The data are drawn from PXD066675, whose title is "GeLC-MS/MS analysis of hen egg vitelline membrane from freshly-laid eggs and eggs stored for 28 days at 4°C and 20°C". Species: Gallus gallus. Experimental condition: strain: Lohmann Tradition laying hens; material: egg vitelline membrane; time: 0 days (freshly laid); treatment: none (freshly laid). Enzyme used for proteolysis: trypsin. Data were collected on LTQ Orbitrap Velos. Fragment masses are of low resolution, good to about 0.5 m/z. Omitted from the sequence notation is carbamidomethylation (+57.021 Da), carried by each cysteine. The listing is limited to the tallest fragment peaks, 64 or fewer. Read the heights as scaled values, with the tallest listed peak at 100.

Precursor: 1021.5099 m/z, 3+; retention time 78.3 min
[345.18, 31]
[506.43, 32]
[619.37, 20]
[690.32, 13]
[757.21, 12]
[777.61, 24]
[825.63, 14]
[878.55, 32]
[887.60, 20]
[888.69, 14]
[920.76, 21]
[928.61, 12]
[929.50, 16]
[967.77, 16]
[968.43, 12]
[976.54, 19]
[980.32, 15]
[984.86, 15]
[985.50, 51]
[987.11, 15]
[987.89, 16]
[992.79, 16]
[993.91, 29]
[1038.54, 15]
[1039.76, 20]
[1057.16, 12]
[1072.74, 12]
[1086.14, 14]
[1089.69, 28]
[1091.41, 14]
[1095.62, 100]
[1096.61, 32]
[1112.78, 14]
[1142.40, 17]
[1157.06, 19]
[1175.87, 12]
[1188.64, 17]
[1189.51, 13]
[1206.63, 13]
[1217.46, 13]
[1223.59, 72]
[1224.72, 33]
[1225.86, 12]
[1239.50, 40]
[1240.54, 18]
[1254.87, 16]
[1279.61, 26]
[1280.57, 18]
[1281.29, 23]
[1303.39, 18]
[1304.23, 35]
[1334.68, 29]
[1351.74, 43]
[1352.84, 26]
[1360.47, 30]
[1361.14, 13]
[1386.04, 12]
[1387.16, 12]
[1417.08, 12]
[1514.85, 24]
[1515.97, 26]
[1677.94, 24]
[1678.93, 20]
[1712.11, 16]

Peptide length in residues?
Residue count: 27.

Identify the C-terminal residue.
That is arginine (R).

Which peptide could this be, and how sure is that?
CAIIKTSLGKVTLYYQQGCTSALNCGR (99%)

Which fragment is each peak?
y4 at 506.43 | y5 at 619.37 | y6 at 690.32 | y7 at 777.61 | y8 at 878.55 | y9 at 1038.54 | y10 at 1095.62 | y11 at 1223.59 | y12 at 1351.74 | y13 at 1514.85 | y14 at 1677.94 | y21(2+) at 1188.64 | y22(2+) at 1239.50 | y23(2+) at 1303.39 | y26(3+) at 968.43 | b3 at 345.18 | b8 at 887.60 | b10 at 1072.74 | b13 at 1386.04 | b15 at 1712.11 | b16(2+) at 920.76 | b17(2+) at 984.86 | b23(2+) at 1279.61 | y11-NH3 at 1206.63 | y12-NH3 at 1334.68 | y17-H2O(2+) at 987.11 | b12-H2O at 1254.87 | b8 isotope at 888.69 | y10 isotope at 1096.61 | y11 isotope at 1224.72 | y12 isotope at 1352.84 | b13 isotope at 1387.16 | y13 isotope at 1515.97 | y14 isotope at 1678.93

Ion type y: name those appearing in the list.
y4, y5, y6, y7, y8, y9, y10, y11, y12, y13, y14, y21, y22, y23 and y26.

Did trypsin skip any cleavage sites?
The enzyme failed to cut after K5 and K10, giving a count of 2.